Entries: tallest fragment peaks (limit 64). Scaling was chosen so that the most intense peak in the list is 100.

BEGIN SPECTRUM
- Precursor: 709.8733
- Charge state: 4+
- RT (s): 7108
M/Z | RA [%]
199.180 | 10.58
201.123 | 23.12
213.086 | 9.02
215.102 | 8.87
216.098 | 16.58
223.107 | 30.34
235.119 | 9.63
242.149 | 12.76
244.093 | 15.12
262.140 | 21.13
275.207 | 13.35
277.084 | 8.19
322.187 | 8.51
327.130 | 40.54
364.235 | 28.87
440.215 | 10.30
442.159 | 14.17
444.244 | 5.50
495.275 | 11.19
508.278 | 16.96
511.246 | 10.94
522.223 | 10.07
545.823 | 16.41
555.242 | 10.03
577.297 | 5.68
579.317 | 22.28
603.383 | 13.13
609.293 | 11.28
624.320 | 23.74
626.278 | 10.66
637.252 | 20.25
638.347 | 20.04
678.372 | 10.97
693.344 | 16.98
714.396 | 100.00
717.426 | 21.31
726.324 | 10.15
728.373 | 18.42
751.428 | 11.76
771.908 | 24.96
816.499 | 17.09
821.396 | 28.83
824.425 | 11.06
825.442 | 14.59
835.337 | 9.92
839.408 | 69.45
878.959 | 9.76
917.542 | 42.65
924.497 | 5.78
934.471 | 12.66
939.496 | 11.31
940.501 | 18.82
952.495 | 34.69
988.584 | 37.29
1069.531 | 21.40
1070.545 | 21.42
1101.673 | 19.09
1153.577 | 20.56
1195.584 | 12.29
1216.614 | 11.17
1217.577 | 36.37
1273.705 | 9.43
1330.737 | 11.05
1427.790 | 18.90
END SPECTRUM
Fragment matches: 199.180: a2; 201.123: TV internal; 213.086: DP internal; 215.102: DV internal; 216.098: SQ internal; 242.149: QL internal; 244.093: QD internal; 275.207: y2; 327.130: DPGG internal; 364.235: b3; 440.215: PGGDL internal; 444.244: y13+++; 495.275: b4; 603.383: y5; 624.320: b5; 693.344: b6-H2O; 714.396: y14++; 717.426: y6; 771.908: y15++; 816.499: y7; 821.396: b7-H2O; 839.408: b7; 878.959: y17++; 917.542: y8; 924.497: a8; 934.471: b8-H2O; 952.495: b8; 988.584: y9; 1101.673: y10; 1195.584: b10; 1273.705: y12; 1330.737: y13; 1427.790: y14
Match: LLHMESQLQDVDPGGDLATVNSQLKK (prob. 90%)
Modifications: none; Molecular formula: C121H202N34O42S; Theoretical neutral mass: 2835.4437 Da; Precursor mass error: +7.2 ppm; Bonds covered: 18 of 25; Source protein: Spectrin beta chain (Sptbn4, Q8VIE5); Observed mass: 2835.464 Da

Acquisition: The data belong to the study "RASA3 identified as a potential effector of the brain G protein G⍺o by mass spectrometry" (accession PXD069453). The sample was prepared from Mus musculus. Experimental condition: material: whole brain lysate immunoprecipitate; treatment: anti-Gαo IP, GTPγS; dose: 100 µM nucleotide; extract: gel plug in-gel tryptic digest. The peptides come from proteins digested with trypsin. Mass spectrometer: Q Exactive Plus.